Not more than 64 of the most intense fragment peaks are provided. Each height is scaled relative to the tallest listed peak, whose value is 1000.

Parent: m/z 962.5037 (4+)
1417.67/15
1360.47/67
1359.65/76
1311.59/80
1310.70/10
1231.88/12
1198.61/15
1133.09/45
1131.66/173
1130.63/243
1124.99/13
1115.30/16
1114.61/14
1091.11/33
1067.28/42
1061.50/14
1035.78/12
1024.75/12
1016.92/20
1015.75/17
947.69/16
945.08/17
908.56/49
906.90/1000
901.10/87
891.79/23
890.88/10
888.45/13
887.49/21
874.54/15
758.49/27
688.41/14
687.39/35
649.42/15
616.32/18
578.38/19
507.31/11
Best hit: (tmt)-TATLAAEQDPPEFDTHIFRPLQFNTQAAMK(tmt)
Confidence: 90%
Molecular formula: C167[13C]8H270N42[15N]2O51S
Theoretical neutral mass: 3845.9816 Da
Bond coverage: 4 of 29
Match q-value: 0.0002
Protein's organism: Paratrimastix pyriformis
Observed mass: 3845.986 Da
Order not shown by the fragments: T1-A5, Q8-D9, P10-K30
Ion assignments: b5 = 687.39, b5+i = 688.41, b6 = 758.49, b7 = 887.49, b7+i = 888.45, y21(3+) = 906.90, b9 = 1130.63, b9+i = 1131.66, y21(2+) = 1359.65

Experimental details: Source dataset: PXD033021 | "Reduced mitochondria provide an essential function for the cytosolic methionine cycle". The specimen is from Paratrimastix pyriformis. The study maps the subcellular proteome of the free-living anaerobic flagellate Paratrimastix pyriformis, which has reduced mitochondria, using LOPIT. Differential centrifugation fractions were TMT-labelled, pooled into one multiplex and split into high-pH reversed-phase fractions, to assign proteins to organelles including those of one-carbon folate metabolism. Sample details: material: cells; tmt channels: differential centrifugation subcellular fractions (LOPIT). The peptides come from proteins digested with trypsin. Recorded with CID fragmentation (instrument: Orbitrap Fusion). Fragment tolerance: 0.5 m/z.